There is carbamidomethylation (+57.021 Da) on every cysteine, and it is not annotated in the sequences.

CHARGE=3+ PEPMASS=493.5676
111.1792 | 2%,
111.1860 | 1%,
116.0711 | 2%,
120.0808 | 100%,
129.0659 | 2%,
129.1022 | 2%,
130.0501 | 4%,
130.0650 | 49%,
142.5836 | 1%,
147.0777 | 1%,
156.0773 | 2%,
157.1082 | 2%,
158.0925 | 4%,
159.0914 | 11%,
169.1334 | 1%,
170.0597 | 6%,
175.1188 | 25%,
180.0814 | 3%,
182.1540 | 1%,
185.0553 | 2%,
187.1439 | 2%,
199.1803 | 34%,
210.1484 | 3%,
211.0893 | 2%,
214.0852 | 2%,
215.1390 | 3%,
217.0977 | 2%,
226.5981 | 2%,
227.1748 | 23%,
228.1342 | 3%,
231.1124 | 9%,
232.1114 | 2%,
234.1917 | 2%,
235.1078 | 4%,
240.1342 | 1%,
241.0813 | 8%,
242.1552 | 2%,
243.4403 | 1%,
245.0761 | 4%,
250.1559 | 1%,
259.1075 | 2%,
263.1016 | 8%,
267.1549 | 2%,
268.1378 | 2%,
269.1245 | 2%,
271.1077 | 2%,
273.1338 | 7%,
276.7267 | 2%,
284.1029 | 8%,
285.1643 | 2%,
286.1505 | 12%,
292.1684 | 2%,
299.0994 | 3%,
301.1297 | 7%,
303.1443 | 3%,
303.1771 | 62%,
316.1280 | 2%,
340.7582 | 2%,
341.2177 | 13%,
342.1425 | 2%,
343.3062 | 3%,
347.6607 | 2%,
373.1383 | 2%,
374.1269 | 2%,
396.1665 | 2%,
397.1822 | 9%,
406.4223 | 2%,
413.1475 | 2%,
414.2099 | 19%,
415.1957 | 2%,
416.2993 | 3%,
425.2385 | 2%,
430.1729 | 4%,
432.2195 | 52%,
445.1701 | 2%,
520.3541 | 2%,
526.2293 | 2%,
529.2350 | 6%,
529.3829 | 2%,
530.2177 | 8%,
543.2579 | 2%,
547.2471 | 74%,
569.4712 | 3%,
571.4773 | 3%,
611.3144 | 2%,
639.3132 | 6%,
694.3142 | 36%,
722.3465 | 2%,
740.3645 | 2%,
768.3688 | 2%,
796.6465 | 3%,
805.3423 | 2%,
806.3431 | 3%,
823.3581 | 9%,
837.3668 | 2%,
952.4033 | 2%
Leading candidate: LLNWEEFDEQR, 99%
Molecular formula: C66H95N17O22
Theoretical neutral mass: 1477.6838 Da
Matched intensity: 72%
From protein: Uncharacterized protein C8orf74 (C8orf74, Q6P047)
Organism: Homo sapiens
Measured neutral mass: 1477.681 Da
Fragment matches:
120.0808,immonium F
547.2471,y4
303.1771,y2
432.2195,y3
694.3142,y5
199.1803,a2
175.1188,y1
227.1748,b2
414.2099,y3-H2O
341.2177,b3
286.1505,y2-NH3
159.0914,immonium W
823.3581,y6
263.1016,int FD
530.2177,y4-NH3
301.1297,int NW
273.1338,int NW-CO
639.3132,b5-NH3
529.2350,y4-H2O
158.0925,y1-NH3
245.0761,int DE
430.1729,int NWE
235.1078,int FD-CO
228.1342,int LN
157.1082,y1-H2O
952.4033,y7
316.1280,int WE
415.1957,y3-NH3
543.2579,int LNWE
805.3423,y6-H2O
445.1701,int WEE
347.6607,y5++
285.1643,y2-H2O

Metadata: organism=Homo sapiens. Proteolysis: trypsin. Fragmentation type: HCD.